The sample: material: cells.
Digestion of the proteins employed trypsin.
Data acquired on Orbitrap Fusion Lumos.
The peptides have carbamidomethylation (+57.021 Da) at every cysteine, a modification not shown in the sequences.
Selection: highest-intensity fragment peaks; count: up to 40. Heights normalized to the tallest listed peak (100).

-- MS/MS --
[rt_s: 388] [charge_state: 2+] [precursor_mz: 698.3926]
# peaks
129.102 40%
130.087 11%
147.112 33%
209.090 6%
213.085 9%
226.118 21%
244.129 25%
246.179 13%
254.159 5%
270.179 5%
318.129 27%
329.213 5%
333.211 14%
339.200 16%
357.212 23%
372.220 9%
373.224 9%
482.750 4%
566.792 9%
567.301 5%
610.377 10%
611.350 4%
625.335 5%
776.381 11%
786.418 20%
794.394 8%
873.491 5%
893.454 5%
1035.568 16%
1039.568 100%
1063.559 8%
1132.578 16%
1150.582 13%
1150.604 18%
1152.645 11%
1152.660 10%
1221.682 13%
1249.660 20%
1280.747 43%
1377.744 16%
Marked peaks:
| m/z | ion |
|---|---|
| 147.112 | y1 |
| 246.179 | y2 |
| 333.211 | y3 |
| 786.418 | y7 |
| 1039.568 | y9 |
| 1152.660 | y10 |
| 1280.747 | y11 |
| 244.129 | b2 |
| 357.212 | b3 |
| 610.377 | b5 |
| 482.750 | b8(2+) |
| 1063.559 | b9 |
| 1150.604 | b10 |
| 1249.660 | b11 |
| 625.335 | b11(2+) |
| 129.102 | y1-H2O |
| 130.087 | y1-NH3 |
| 226.118 | b2-H2O |
| 339.200 | b3-H2O |
| 1132.578 | b10-H2O |
| 566.792 | b10-H2O(2+) |
| 567.301 | b10-NH3(2+) |
| 329.213 | a3 |
| 1035.568 | a9 |
| 254.159 | int PR |
Best hit: DKLPRPPCVSVK
Confidence: 99%
Molecular formula: C61H106N18O17S
Calculated mass: 1394.7704 Da
Error: +0.2 ppm
Explained intensity: 76%
Bond coverage: 8 of 11
Neutral mass: 1394.771 Da
Residues whose order the peaks leave open: P4-R5, P6-C8